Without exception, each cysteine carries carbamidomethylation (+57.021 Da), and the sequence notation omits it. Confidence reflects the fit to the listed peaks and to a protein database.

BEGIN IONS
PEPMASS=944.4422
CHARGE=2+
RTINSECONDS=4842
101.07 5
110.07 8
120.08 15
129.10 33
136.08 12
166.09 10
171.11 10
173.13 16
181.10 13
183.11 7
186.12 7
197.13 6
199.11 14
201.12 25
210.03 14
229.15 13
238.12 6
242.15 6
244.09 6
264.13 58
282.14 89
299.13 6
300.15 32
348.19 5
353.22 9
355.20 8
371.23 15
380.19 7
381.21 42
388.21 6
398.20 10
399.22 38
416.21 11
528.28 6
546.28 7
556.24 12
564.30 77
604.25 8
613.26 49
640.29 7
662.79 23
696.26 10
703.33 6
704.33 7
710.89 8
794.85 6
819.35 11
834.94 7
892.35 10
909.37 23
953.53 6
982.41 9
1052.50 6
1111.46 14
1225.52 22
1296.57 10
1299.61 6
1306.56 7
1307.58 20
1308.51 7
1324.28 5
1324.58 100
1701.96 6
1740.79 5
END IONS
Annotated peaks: a(2) (101.07), imm F (120.08), imm Y (136.08), y(1) (166.09), int. PT-CO (171.11), int. TV-CO (173.13), int. PT-H2O (181.10), int. TV-H2O (183.11), int. VP (197.13), int. PT (199.11), int. TV (201.12), int. EN (244.09), int. PTT-H2O (282.14), b(4)-H2O (299.13), int. PTT (300.15), y(3)-H2O (348.19), b(5)-H2O (398.20), int. VPTT (399.22), b(5) (416.21), y(5)-H2O (546.28), b(10)^2 (556.24), y(5) (564.30), b(11)-H2O^2 (604.25), b(11)^2 (613.26), b(12)^2 (662.79), b(7) (704.33), b(8) (819.35), b(9) (982.41), y(9)-NH3 (1052.50), b(10) (1111.46), b(11) (1225.52), b(12)-H2O (1306.56), b(12)-NH3 (1307.58), b(12) (1324.58)
Ranked matches:
- AGSTVKCDYENVPTTVF [0.99]
Mods: only the fixed ones | Formula: C82H126N20O29S | Mass error: -1.2 ppm | Share of listed intensity explained: 66% | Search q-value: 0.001 | Protein: Thioredoxin reductase 1, cytoplasmic (TXNRD1, Q16881) | Location: 509-525 | Taxon: Homo sapiens | Observed mass: 1886.870 Da | Order taken from the database: A1-V5, K6-C7, P13-V16

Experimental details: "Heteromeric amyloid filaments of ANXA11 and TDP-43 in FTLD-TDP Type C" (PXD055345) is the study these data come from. Sample origin: Homo sapiens. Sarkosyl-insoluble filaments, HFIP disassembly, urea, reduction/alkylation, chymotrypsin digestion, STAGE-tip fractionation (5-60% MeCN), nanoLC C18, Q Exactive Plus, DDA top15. Sample conditions: material: prefrontal cortex, sarkosyl-insoluble filament extract; clinical group: FTLD-TDP type C; extract: sarkosyl-insoluble, chymotrypsin digest; fraction: 2. Protein cleavage by chymotrypsin. Spectra were acquired by HCD fragmentation; the instrument was Q Exactive Plus.